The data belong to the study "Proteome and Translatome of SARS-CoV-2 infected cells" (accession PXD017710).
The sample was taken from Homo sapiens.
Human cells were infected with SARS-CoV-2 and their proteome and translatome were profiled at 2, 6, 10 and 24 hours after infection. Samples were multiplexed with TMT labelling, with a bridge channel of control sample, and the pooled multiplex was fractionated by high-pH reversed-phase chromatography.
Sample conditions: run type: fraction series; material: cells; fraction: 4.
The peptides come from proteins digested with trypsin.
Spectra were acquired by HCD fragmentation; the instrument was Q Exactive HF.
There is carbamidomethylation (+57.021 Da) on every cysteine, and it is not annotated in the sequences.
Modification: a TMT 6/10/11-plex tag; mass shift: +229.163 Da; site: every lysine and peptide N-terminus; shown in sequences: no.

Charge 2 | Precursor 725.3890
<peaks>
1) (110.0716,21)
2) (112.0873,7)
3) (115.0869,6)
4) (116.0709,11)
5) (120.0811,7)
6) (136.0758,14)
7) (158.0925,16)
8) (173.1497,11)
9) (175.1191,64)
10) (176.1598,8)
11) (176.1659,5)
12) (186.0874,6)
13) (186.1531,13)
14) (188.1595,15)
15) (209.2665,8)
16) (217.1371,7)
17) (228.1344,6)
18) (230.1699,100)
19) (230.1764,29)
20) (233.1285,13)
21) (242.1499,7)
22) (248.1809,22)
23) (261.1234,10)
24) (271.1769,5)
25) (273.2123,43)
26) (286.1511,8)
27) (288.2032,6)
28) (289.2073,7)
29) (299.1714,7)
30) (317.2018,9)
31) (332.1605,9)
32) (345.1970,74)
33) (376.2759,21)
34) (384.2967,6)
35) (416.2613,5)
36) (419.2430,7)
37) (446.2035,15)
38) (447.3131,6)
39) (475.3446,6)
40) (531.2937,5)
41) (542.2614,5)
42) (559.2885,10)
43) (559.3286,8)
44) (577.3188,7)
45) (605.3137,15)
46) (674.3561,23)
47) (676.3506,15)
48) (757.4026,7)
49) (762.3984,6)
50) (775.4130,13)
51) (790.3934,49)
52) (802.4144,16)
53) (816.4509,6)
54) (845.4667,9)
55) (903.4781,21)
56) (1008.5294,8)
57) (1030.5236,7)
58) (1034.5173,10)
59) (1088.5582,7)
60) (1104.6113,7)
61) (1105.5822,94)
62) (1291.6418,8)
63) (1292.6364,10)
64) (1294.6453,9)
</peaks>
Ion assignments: {"175.1191": "y1 +R", "416.2613": "y3 +LQ", "845.4667": "y7", "1008.5294": "y8 +Y", "1105.5822": "y9 +P", "345.1970": "b1 +D", "605.3137": "b3 +PY", "676.3506": "b4 +A", "790.3934": "b5 +N", "903.4781": "b6 +L", "1034.5173": "b7 +M", "158.0925": "y1-NH3", "286.1511": "y2-NH3", "757.4026": "y6-NH3", "1088.5582": "y9-NH3", "317.2018": "a1", "577.3188": "a3", "762.3984": "a5", "186.0874": "int AN", "228.1344": "int NL", "233.1285": "int PY-CO", "242.1499": "int LQ", "261.1234": "int PY", "299.1714": "int ANL", "332.1605": "int PYA", "446.2035": "int PYAN", "559.2885": "int PYANL", "112.0873": "immonium R-NH3", "136.0758": "immonium Y", "230.1699": "intact tag"}
Likeliest peptide: DPYANLMLQR
Assignment confidence: near certain, 99%
PTMs: only the fixed ones | Elemental formula: C61[13C]4H105N16[15N]O18S | Monoisotopic mass: 1448.7649 Da | Precursor error: -1.0 ppm | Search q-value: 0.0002 | Neutral mass: 1448.763 Da | Order not shown by the fragments: L8-Q9